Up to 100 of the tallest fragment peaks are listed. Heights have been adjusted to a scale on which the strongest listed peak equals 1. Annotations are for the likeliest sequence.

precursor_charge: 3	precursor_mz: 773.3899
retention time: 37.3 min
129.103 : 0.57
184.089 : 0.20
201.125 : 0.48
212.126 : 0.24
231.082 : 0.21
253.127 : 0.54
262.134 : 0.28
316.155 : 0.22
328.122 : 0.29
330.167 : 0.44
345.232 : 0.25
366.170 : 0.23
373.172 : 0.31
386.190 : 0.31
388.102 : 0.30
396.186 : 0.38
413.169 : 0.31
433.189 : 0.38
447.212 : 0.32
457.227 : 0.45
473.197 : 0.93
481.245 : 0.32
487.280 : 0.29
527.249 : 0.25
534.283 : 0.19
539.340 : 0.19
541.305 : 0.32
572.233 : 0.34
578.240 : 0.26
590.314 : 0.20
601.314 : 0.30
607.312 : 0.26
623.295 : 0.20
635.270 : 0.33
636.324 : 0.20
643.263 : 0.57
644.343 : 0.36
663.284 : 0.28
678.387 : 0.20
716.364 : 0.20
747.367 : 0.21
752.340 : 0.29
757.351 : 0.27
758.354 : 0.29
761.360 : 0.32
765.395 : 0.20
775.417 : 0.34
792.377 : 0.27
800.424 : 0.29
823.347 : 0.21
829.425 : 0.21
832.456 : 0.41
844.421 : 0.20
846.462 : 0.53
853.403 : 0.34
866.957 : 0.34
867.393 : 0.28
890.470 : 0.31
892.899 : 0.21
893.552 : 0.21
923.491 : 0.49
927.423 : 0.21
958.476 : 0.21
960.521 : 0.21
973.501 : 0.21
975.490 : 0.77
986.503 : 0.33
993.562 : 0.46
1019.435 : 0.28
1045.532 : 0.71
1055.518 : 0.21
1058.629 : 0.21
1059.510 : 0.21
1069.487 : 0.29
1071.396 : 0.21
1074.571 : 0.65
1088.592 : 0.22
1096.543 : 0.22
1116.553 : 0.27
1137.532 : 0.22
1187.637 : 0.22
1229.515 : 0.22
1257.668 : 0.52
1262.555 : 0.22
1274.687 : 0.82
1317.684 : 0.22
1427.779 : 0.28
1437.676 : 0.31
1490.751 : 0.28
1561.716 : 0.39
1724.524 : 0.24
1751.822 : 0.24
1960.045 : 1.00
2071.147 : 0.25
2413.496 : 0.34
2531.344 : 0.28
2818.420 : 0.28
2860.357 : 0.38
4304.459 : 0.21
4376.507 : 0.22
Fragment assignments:
ion	m/z
a2	201.125
a3	330.167
b4	473.197
y5-NH3	644.343
y6	775.417
y14-H2O++	800.424
y7-NH3	829.425
y7	846.462
y15++	866.957
y16++	923.491
y8-NH3	958.476
y8	975.490
y18++	1045.532
y9	1074.571
y10	1187.637
y11-NH3	1257.668
y11	1274.687
Assignment: DLEDLDETISIVEANPRKFN
Confidence: good, 90%
Lower-ranked matches: none
Monoisotopic mass: 2317.1438 Da
Error: +1.8 ppm
Matched intensity: 26%
Bonds covered: 9 of 19
Protein match: Syntaxin-6 (STX6, O43752)
Species: Homo sapiens
Stretches of unproven order: D1-L2, E3-D4, D6-I9, N15-N20

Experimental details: In terms of species, the sample is from Homo sapiens. Sample conditions: run type: fraction series; strain: IHW09052; material: HLA-homozygous B lymphoblastoid cells; medium: RPMI with 15% fetal bovine serum and sodium pyruvate; extract: HLA-DQ-bound peptides (SPVL3 antibody affinity eluate); fraction: RP-HPLC fraction 25. Which protease was used? None; the peptides were measured undigested. Note that the instrument was TripleTOF 5600.